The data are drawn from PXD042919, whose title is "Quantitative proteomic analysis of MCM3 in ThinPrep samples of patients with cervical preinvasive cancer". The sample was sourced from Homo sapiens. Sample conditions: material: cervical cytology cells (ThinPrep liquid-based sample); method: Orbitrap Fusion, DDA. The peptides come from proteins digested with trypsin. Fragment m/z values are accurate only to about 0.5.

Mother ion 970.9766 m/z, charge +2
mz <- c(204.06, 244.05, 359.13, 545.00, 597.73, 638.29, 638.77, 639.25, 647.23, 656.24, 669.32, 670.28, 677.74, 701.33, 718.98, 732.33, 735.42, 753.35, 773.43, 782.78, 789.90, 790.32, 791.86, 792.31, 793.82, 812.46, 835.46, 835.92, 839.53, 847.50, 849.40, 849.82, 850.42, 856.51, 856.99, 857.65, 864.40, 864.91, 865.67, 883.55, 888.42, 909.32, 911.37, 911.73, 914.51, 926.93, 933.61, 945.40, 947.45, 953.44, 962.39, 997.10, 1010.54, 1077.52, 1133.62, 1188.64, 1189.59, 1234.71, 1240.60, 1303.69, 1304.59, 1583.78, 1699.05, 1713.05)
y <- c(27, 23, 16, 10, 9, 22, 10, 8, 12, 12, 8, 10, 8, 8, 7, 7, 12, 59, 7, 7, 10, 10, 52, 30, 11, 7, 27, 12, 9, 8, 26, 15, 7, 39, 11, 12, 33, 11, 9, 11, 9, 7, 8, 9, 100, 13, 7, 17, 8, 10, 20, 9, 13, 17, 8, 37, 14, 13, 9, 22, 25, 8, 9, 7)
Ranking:
1) TKEPC(+57.02)HPKVPEPC(+57.02)HPK (prob. 99%)
Modifications: carbamidomethylation on C5 and carbamidomethylation on C13; Chemical formula: C84H133N25O24S2; Intensity explained: 40%; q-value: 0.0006
Fragment annotation:
753.35  b6
791.86  y13++
856.51  y14++
1188.64  y10
864.40  y7
849.40  b14++
244.05  y2
1303.69  b11
638.29  y5
945.40  y8-H2O
1077.52  b9
359.13  b3
1189.59  y10 M+1
735.42  b6-H2O
701.33  b12++
850.42  b7
782.78  y13-H2O++